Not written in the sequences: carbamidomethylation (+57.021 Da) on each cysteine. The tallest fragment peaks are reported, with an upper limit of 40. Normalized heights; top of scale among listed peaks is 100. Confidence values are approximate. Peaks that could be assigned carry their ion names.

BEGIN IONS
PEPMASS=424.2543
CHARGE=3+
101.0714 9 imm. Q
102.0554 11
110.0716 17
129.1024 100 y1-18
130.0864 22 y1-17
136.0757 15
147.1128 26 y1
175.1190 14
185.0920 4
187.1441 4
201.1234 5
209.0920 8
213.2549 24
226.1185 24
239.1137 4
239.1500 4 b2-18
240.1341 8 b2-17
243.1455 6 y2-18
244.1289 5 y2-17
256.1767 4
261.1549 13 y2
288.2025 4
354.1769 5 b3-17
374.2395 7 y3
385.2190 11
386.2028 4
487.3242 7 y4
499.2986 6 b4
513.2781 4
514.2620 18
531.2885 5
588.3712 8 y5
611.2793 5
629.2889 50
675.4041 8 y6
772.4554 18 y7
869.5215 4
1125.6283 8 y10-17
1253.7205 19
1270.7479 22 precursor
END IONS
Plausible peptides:
#1 KQNKPSTLLNK	confident, 99%
Modifications: none
Monoisotopic mass: 1269.7405 Da
Mass error: +0.5 ppm
Intensity explained: 52%
Bonds covered: 7 of 10
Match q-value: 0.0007
Observed mass: 1269.741 Da
Order not shown by the fragments: K1-K4

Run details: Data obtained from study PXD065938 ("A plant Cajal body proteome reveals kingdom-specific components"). The sample derives from Nicotiana benthamiana. Sample details: material: leaf; extract: streptavidin-enriched biotinylated proteins; treatment: biotin labelling; method: Q Exactive HF, top7; pooled peak list. The digestion used trypsin. Fragment m/z values are singly charged equivalents where a charge could be assigned, and as recorded otherwise.